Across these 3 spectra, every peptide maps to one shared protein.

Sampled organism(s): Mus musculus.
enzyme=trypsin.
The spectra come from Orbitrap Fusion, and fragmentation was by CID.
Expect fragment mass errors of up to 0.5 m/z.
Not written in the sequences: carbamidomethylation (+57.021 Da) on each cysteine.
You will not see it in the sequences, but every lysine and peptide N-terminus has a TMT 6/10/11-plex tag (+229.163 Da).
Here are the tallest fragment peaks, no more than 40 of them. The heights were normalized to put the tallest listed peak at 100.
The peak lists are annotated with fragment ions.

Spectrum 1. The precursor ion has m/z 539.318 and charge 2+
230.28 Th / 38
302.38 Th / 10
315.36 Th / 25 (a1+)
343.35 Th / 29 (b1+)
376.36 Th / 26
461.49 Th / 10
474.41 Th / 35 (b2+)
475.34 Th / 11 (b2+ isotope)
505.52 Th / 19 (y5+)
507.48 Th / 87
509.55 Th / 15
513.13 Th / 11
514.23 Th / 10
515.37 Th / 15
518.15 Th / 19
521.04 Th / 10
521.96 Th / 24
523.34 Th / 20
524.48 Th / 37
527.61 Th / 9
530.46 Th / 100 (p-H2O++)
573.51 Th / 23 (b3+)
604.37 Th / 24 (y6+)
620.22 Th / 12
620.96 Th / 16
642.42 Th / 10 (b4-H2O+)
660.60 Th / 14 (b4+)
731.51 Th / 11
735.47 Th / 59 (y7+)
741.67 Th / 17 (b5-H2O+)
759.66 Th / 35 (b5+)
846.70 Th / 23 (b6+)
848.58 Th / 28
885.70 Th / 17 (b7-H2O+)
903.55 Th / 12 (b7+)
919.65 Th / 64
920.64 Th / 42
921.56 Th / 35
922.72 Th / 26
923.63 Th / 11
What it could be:
- LMVSVSGR [very strong]

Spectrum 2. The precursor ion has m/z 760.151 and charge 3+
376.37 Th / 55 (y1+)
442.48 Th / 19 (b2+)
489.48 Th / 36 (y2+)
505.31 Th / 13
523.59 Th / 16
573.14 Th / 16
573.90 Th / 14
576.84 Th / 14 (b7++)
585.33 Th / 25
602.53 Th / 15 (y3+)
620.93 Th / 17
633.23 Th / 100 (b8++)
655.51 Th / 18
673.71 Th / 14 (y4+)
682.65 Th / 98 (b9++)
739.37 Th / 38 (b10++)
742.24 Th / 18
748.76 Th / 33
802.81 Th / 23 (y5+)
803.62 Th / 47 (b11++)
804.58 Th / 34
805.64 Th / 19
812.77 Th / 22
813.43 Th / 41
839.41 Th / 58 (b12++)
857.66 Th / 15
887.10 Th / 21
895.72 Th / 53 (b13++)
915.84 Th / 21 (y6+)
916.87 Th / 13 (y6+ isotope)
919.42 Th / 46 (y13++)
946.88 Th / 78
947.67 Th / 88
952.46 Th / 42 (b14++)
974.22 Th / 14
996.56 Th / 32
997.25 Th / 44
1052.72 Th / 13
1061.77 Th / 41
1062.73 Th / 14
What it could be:
- PDKPTGPIVIEALLK [very strong]

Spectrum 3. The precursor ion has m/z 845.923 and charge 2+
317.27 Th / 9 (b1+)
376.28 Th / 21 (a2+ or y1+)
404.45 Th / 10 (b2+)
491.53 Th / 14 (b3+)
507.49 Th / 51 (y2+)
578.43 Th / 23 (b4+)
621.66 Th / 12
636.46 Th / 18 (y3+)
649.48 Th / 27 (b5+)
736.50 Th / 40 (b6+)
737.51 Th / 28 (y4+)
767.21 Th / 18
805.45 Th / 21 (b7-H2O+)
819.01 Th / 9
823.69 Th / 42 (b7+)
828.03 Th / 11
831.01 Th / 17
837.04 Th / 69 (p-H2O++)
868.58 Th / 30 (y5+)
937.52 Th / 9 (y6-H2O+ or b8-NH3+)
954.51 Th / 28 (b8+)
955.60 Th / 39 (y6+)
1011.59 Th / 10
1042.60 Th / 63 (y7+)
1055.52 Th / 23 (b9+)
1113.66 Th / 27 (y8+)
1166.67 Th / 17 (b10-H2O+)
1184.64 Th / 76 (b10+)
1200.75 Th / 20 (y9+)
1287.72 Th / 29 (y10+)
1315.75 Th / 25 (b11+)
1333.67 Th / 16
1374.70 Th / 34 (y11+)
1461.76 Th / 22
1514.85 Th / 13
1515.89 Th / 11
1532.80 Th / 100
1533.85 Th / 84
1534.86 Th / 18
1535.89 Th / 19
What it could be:
- SSSSASSMTEMK [very strong]

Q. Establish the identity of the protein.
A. Titin (Ttn, A2ASS6).